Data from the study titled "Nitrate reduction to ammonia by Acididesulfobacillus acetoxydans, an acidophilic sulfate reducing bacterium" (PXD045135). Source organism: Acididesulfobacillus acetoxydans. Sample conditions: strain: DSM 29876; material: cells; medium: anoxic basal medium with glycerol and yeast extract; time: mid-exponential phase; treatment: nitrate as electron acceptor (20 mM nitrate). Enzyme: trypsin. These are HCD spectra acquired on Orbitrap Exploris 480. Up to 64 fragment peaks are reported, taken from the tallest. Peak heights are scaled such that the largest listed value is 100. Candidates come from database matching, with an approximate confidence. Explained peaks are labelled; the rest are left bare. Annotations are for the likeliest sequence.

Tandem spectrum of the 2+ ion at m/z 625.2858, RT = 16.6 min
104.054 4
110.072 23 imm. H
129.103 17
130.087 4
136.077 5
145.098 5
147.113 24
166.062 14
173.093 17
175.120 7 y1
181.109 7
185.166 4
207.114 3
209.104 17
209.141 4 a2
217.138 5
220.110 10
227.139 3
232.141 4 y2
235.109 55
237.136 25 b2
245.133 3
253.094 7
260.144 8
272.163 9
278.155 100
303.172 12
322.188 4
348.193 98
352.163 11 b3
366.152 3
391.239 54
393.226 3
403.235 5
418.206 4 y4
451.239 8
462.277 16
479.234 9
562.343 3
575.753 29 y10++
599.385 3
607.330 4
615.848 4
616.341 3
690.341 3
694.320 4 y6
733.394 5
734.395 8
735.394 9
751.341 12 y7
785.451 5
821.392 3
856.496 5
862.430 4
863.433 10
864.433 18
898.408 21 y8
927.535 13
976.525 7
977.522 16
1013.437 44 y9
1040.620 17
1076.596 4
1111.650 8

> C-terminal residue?
It is arginine (R).

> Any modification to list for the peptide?
The answer is no.

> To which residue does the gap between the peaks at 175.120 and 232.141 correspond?
Gap: 57.021 | Match: glycine (G) | Residue mass: 57.021

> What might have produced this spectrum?
#1 VHDFGFEGEGR - 99%